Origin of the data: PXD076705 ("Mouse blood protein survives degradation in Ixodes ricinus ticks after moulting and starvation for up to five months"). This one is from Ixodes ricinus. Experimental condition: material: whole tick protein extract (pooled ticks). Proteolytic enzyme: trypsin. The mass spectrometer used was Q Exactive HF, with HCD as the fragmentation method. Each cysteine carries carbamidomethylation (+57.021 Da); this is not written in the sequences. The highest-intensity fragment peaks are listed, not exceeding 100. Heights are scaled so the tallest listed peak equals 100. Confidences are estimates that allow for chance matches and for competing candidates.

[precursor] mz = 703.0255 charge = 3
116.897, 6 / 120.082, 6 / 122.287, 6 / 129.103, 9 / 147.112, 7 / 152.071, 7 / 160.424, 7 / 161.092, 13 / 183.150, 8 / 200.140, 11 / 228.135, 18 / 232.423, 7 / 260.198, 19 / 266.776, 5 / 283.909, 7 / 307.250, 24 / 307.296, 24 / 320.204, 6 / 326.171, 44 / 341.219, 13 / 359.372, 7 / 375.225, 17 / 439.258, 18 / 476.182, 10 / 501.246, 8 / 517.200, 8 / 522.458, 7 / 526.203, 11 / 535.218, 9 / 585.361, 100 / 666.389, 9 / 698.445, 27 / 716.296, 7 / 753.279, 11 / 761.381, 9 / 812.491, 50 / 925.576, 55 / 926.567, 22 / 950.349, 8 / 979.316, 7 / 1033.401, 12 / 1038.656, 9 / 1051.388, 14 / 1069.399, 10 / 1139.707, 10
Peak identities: 585.361 = y5+, 925.576 = y8+, 812.491 = y7+, 326.171 = internal PID, 698.445 = y6+, 260.198 = y2+, 228.135 = internal IN, 439.258 = internal LPID, 375.225 = y3+, 1051.388 = b11-H2O+, 341.219 = internal IIN, 161.092 = a2+, 200.140 = internal IN-CO, 753.279 = b8+, 1139.707 = y10+, 476.182 = b5-H2O+, 1069.399 = b11+, 1038.656 = y9+, 129.103 = y1-H2O+, 950.349 = b10-H2O+, 147.112 = y1+
Leading candidate: TSM(ox)GTGSDSQTIINLPIDLK
Confidence: firm
Competing matches: none
PTMs: oxidation on M3
Monoisotopic mass: 2106.0515 Da
Mass error: +1.5 ppm
Matched intensity: 67%
Backbone bonds with an ion: 10 of 19
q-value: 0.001